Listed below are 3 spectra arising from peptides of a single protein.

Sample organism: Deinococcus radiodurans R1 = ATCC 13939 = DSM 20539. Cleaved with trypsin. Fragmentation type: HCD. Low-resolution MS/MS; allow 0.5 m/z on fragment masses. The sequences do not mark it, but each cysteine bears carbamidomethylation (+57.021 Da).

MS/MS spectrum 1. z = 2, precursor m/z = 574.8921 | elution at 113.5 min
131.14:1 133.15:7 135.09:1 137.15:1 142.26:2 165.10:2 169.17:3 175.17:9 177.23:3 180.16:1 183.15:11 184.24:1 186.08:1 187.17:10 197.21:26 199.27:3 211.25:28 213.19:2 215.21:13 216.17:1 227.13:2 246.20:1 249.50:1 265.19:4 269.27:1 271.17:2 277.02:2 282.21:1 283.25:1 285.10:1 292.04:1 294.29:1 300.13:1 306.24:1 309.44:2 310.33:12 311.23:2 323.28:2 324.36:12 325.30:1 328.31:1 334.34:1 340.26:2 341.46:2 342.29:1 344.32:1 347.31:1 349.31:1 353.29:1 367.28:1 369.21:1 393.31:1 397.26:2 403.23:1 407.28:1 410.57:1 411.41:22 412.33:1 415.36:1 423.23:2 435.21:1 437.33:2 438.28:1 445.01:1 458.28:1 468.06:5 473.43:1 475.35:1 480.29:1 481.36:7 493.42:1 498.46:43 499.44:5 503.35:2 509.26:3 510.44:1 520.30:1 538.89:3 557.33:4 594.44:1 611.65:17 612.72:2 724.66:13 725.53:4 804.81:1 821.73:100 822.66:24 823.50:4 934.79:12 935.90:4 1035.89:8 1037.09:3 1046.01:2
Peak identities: 821.73 is y7; 498.46 is y4; 197.21 is b2-18; 822.66 is y7 13C; 411.41 is y7(2+); 611.65 is y5; 215.21 is b2; 724.66 is y6; 310.33 is b3-18; 934.79 is y8; 187.17 is a2; 175.17 is y1; 1035.89 is y9; 481.36 is y4-17; 468.06 is y8(2+); 499.44 is y4 13C; 725.53 is y6 13C; 935.90 is y8 13C; 1037.09 is y9 13C; 612.72 is y5 13C
Interpretation: ITLPLIPLLR
Probability: 99%
Close rivals: none in contention

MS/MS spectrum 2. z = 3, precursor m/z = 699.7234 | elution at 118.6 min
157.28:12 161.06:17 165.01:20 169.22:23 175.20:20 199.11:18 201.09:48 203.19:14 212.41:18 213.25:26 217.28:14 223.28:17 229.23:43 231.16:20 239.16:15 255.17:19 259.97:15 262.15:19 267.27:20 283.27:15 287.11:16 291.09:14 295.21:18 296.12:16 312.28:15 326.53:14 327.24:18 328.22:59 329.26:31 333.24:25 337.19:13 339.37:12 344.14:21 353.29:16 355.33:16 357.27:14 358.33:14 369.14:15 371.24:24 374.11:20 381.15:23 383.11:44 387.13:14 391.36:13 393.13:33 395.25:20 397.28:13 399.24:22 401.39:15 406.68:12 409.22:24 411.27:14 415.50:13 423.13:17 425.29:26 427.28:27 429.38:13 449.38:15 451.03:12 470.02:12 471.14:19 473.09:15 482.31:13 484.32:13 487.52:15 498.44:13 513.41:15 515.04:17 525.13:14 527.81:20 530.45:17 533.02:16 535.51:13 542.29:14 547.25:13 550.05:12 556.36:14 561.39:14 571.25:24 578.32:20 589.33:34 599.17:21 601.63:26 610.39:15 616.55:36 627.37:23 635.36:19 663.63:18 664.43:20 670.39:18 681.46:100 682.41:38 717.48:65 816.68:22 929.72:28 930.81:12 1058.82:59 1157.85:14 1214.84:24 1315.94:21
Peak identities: 717.48 is y6; 328.22 is b3; 1058.82 is y9; 201.09 is a2; 229.23 is b2; 616.55 is y5; 929.72 is y8; 427.28 is b4; 1214.84 is y11; 816.68 is y7; 1315.94 is y12; 175.20 is y1; 471.14 is b11(2+); 487.52 is y4; 1157.85 is y10; 484.32 is b5; 157.28 is y1-18; 930.81 is y8 13C
Interpretation: DIVVGGAGLTGVELVTELAQR
Probability: 99%
Close rivals: none in contention

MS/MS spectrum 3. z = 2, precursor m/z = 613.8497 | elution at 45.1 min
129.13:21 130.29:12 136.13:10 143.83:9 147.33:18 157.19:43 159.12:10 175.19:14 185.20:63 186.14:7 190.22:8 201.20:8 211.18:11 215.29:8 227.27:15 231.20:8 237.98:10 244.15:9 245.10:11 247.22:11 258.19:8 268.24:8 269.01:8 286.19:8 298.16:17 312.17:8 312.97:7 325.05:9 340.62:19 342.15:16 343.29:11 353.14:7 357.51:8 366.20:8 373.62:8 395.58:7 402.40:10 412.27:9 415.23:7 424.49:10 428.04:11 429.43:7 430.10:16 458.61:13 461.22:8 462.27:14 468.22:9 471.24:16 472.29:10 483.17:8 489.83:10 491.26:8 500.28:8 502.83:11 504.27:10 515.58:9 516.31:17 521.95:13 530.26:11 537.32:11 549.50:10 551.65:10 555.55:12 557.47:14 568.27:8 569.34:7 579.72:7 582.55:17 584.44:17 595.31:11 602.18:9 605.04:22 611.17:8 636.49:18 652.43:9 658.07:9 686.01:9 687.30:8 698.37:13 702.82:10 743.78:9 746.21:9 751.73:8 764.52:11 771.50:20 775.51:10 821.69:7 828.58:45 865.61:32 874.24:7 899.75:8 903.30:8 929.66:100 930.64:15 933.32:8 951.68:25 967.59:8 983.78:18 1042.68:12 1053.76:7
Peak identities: 929.66 is y9; 185.20 is b2; 828.58 is y8; 157.19 is a2; 605.04 is precursor-18(2+); 129.13 is y1-18; 771.50 is y7; 147.33 is y1; 298.16 is b3; 930.64 is y9 13C; 557.47 is y11(2+); 521.95 is y10(2+); 1042.68 is y10; 530.26 is y4
Interpretation: LAITGGIAHVM[+15.9949]K
Probability: 99%
Close rivals: none in contention

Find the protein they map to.
NADH dehydrogenase II (DR_0950, Q9RVS2).

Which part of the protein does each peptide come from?
ITLPLIPLLR (52-61), DIVVGGAGLTGVELVTELAQR (144-164), LAITGGIAHVMK (356-367).

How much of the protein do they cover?
43 of 379 residues covered (11%).